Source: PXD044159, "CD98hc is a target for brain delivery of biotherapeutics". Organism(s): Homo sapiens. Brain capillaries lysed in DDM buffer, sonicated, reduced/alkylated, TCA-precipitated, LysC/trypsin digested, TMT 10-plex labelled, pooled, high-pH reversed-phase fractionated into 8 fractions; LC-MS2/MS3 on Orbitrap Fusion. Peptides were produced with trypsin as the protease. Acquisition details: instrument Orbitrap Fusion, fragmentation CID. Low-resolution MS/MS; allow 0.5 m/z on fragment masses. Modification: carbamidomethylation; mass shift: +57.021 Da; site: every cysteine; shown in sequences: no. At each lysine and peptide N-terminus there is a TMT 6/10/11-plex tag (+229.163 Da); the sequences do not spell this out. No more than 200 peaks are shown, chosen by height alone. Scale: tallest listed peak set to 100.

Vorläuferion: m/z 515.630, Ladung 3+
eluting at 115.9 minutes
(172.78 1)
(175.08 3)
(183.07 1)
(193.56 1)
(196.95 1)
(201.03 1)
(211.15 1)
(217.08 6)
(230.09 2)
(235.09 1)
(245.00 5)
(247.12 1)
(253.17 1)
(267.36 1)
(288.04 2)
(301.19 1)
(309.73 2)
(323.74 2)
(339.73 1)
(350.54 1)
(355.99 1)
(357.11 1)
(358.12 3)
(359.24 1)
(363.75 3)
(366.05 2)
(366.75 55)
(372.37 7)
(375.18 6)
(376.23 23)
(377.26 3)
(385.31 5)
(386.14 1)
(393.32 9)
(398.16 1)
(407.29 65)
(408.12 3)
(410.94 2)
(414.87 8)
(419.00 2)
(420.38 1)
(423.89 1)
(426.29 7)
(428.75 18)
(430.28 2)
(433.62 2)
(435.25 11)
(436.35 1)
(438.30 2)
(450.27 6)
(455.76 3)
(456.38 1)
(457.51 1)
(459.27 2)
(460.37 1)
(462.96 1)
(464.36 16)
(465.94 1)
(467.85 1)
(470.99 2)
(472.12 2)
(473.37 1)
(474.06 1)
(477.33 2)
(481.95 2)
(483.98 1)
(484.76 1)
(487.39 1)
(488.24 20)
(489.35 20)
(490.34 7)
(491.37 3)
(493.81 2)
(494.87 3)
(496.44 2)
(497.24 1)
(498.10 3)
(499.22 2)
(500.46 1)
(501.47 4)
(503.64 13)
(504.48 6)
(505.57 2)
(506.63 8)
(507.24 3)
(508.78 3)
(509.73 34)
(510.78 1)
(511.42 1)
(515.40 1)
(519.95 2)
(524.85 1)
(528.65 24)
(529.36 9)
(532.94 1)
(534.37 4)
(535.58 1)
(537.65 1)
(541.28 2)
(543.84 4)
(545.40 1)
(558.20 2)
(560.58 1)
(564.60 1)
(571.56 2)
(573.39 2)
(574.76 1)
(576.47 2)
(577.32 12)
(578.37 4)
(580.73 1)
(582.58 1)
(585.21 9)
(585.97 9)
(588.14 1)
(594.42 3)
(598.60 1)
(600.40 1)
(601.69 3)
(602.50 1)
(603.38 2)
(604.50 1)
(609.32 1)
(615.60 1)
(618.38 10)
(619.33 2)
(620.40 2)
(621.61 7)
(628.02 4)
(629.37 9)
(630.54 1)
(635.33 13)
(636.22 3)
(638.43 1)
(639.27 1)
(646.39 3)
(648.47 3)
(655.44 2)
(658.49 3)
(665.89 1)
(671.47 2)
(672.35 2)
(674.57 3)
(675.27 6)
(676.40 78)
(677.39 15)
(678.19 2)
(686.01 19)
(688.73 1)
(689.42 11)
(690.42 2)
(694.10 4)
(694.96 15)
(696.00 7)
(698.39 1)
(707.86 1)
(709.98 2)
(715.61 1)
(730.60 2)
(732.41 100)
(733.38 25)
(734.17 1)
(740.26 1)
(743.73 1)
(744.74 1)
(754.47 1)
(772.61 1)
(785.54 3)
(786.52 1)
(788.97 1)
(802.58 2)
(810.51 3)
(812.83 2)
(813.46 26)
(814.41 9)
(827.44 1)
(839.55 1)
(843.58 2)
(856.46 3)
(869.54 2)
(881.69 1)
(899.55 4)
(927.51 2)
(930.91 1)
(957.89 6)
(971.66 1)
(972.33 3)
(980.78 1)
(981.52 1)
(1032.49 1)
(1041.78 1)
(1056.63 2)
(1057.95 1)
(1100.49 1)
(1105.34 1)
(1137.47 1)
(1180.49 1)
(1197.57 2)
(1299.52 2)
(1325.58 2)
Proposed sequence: SLFVHPFLAER (confidence 99%)
Mods: only the fixed ones | Molecular formula: C71[13C]4H114N17[15N]O17 | Matched intensity: 50% | Bonds covered: 8 of 10 | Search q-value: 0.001
Matched peaks:
y_6	732.41
b_4	676.40
b_5++	407.29
y_6++	366.75
prec-H2O+++	509.73
b_5	813.46
y_6 13C	733.38
y_4	488.24
b_10++	686.01
b_4 13C	677.39
y_5	635.33
b_3	577.32
y_7++	435.25
b_5 13C	814.41
b_7++	529.36
y_3	375.18
b_3 13C	578.37
y_1	175.08
y_5 13C	636.22
b_6++	455.76
b_4-H2O	658.49
b_2	430.28
y_7	869.54